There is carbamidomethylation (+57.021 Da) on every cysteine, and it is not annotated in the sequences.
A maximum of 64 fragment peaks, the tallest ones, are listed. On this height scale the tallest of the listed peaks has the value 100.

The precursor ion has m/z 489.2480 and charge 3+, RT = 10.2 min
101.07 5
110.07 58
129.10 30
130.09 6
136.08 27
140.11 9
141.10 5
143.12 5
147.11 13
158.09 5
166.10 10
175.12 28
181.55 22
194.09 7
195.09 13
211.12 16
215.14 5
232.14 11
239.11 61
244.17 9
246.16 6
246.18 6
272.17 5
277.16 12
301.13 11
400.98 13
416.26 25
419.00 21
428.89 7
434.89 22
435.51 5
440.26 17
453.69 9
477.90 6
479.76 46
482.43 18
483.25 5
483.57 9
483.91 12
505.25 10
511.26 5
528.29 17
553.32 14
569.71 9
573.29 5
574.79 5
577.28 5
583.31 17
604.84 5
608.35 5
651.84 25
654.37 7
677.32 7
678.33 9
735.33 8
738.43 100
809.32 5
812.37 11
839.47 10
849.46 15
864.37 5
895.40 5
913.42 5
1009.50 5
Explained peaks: 110.07 = imm H | 136.08 = imm Y | 158.09 = y1-17 | 175.12 = y1 | 232.14 = y2 | 277.16 = y4^2 | 301.13 = b2 | 416.26 = y3 | 434.89 = y10^3 | 483.25 = parent-18^3 | 483.57 = parent-17^3 | 483.91 = parent-17^3 isotope | 505.25 = y8^2 | 553.32 = y4 | 574.79 = y9-17^2 | 583.31 = y9^2 | 651.84 = y10^2 | 654.37 = y5 | 812.37 = b6 | 895.40 = b7-18 | 913.42 = b7 | 1009.50 = y8
Potential peptides:
* YHRPEETHK[Propionyl]GR, highly likely, 90%
Molecular formula: C63H96N22O19 | Calculated mass: 1464.7222 Da | Mass error: -0.0 ppm | Intensity explained: 36% | Bonds covered: 8 of 10 | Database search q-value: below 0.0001 | From protein: Cell division cycle and apoptosis regulator protein 1 (CCAR1, Q8IX12) | Location: 550-560 | Species: Homo sapiens | Observed mass: 1464.722 Da

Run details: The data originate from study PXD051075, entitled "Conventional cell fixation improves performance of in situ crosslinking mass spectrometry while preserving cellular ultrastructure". Species listed for the study: Escherichia coli and Homo sapiens. Sample conditions: strain: A549; material: cells; treatment: 4% formaldehyde fixation; dose: 1 mM labeling reagent; time: 30 min labeling; medium: Ham's F-12K with 10% FBS. The digesting enzyme was trypsin. Spectra were acquired by HCD fragmentation; the instrument was Orbitrap Eclipse.